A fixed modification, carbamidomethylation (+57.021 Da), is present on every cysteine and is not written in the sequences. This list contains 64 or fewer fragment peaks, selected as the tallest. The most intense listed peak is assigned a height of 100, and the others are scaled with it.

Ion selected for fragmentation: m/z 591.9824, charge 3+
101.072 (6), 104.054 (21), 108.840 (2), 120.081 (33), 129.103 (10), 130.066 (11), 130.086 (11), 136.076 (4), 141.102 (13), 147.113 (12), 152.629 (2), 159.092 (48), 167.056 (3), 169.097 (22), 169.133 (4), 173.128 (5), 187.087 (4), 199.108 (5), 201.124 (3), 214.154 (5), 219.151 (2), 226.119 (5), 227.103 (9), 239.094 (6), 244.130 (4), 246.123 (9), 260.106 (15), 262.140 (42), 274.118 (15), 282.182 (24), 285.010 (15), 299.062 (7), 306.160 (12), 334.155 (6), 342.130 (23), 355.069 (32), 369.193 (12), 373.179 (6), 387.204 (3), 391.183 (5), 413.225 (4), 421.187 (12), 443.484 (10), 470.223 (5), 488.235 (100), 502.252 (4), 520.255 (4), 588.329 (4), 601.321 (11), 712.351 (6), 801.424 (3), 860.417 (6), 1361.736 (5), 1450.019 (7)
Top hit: LSWFVPALMQIPEDK (prob. 0.99)
Formula: C84H128N18O22S | Calculated mass: 1772.9171 Da | Mass error: +4.6 ppm | Explained intensity: 80% | Backbone bonds with an ion: 9 of 14 | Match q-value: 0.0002 | Protein match: Oligopeptidase F (pepF, A0A0B7GXV6) | Residues: 113-127 | Observed mass: 1772.925 Da
Marked peaks: 101.072 = imm Q | 104.054 = imm M | 120.081 = imm F | 129.103 = y1-H2O | 130.086 = y1-NH3 | 141.102 = internal PA-CO | 147.113 = y1 | 159.092 = imm W | 169.097 = internal PA | 173.128 = a2 | 187.087 = y3-H2O++ | 199.108 = internal PE-CO | 201.124 = b2 | 227.103 = internal PE | 244.130 = y2-H2O | 246.123 = internal SW-CO | 260.106 = internal MQ | 262.140 = y2 | 274.118 = internal SW | 282.182 = internal PAL | 306.160 = internal WF-CO | 334.155 = internal WF | 342.130 = internal PED | 369.193 = b3-H2O | 387.204 = b3 | 391.183 = y3 | 413.225 = internal PALM | 421.187 = internal SWF | 470.223 = y4-H2O | 488.235 = y4 | 520.255 = internal SWFV | 601.321 = y5 | 712.351 = y6-NH3 | 801.424 = b7 | 860.417 = y7

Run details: Sample details: material: cell pellet. Peptides were produced with trypsin as the protease. Recorded on Q Exactive.